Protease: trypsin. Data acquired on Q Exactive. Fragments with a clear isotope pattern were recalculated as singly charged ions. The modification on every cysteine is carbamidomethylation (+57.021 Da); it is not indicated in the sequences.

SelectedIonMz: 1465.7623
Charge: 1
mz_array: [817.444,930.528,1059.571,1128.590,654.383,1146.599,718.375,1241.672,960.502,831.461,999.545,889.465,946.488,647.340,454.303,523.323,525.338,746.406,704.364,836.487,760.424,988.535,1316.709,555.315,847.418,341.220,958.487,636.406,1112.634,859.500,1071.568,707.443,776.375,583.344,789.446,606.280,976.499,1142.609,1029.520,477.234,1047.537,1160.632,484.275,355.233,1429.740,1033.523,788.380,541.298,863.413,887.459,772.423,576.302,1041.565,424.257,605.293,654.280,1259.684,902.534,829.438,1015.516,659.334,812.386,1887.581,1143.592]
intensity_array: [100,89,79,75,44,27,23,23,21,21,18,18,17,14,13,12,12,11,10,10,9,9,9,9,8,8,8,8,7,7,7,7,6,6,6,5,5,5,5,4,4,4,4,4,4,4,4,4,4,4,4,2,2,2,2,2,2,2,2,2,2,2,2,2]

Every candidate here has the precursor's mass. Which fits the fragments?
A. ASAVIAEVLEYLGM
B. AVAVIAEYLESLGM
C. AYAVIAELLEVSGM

The answer is B, AVAVIAEYLESLGM. Matched ions (b and y): 3 for A, 11 for B and 5 for C.

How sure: near certain
Annotated peaks: 341.220: b(4) | 355.233: internal-AVIA | 454.303: b(5) | 477.234: internal-IAEY | 525.338: b(6) | 654.383: b(7) | 789.446: a(8) | 812.386: y(7) | 817.444: b(8) | 902.534: a(9) | 930.528: b(9) | 1041.565: b(10)-H2O | 1059.571: b(10) | 1128.590: b(11)-H2O | 1146.599: b(11) | 1241.672: b(12)-H2O | 1259.684: b(12) | 1316.709: b(13)